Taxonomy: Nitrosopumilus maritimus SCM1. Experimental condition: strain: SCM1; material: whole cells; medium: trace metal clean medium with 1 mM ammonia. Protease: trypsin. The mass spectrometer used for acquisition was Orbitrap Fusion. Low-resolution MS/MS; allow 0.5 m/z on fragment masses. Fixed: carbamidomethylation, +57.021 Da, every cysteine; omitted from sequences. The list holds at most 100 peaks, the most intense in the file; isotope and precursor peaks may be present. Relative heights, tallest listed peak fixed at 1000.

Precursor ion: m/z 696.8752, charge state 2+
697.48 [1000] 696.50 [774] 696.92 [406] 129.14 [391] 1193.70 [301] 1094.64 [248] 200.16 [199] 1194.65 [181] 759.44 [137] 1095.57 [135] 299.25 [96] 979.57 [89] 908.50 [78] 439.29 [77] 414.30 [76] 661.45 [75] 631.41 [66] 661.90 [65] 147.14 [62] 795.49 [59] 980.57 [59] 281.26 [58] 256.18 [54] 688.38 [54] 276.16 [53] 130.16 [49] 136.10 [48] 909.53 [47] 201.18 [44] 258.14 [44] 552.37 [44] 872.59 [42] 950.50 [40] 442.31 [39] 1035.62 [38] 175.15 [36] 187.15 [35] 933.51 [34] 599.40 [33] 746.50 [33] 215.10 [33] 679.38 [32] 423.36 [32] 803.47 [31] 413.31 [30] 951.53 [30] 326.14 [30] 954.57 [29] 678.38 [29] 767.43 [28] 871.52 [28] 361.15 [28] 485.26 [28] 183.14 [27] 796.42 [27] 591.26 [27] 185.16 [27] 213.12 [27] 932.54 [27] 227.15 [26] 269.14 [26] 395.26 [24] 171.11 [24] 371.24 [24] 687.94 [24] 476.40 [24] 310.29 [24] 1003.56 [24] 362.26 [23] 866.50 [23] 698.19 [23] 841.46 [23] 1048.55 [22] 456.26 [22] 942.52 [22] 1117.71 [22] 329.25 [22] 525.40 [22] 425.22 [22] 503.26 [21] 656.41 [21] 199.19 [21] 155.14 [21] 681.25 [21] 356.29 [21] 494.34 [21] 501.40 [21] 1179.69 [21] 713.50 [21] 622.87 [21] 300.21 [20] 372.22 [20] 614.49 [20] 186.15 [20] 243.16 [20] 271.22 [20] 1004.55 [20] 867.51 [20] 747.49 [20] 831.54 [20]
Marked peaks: y(1) (147.14); y(2) (276.16); y(3) (439.29); y(4) (552.37); y(6) (795.49); y(7) (908.50); y(8) (979.57); y(9) (1094.64); y(10) (1193.70); y(11)²⁺ (661.45); b(2) (200.16); b(3) (299.25); b(4) (414.30); b(5) (485.26); b(8) (841.46); b(9) (954.57); b(10) (1117.71); y(1)-H2O (129.14); y(2)-H2O (258.14); b(2)-NH3 (183.14); b(3)-H2O (281.26); a(3) (271.22); precursor-H2O²⁺ (687.94); imm Y (136.10); y(6) 13C (796.42); y(7) 13C (909.53); y(8) 13C (980.57); y(9) 13C (1095.57); y(10) 13C (1194.65)
Best hit: AKVDALNELYEK, 99%
Elemental formula: C62H101N15O21
Mass error: +4.4 ppm
Bonds covered: 10 of 11
Source protein: Alkyl hydroperoxide reductase/ Thiol specific antioxidant/ Mal allergen (Nmar_1496, A9A4T8)
Species: Nitrosopumilus maritimus
Measured neutral mass: 1391.736 Da
Order not fixed by the main ion series: N7-E8